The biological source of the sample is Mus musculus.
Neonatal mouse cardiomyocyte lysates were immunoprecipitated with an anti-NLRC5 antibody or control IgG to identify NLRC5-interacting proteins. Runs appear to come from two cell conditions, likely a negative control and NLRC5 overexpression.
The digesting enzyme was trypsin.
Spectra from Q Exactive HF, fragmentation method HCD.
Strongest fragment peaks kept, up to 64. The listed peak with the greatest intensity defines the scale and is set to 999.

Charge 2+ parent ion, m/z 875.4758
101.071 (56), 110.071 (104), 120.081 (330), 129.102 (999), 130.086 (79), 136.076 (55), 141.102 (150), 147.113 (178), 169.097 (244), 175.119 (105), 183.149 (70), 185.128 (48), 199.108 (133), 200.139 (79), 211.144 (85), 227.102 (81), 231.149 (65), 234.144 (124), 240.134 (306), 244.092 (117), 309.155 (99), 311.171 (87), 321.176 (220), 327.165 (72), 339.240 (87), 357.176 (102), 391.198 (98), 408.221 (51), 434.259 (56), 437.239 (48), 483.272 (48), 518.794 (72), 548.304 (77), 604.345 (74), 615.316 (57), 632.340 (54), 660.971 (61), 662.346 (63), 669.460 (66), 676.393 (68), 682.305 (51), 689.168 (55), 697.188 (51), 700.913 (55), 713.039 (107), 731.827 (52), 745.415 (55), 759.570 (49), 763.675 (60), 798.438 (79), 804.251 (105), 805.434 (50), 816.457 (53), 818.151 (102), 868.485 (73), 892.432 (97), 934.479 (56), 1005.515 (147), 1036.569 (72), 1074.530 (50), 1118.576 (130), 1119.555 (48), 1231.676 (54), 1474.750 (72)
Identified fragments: 101.071 Q immonium | 120.081 F immonium | 129.102 y1-H2O | 130.086 y1-NH3 | 147.113 y1 | 234.144 y2 | 321.176 y3 | 357.176 internal DQL | 391.198 b3 | 434.259 y4 | 548.304 y5 | 604.345 a5 | 615.316 b5-NH3 | 632.340 b5 | 676.393 y6 | 745.415 b6 | 798.438 b7-H2O | 805.434 y7 | 816.457 b7 | 934.479 y8 | 1005.515 y9 | 1074.530 b9 | 1231.676 y11 | 1474.750 y13
Proposed peptides: {"KFDQLLAEEKNISSK": "99%"}
Elemental formula: C77H128N20O26 | Bond coverage: 13 of 14 | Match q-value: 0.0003 | Organism: Mus musculus | Order not shown by the fragments: K1-F2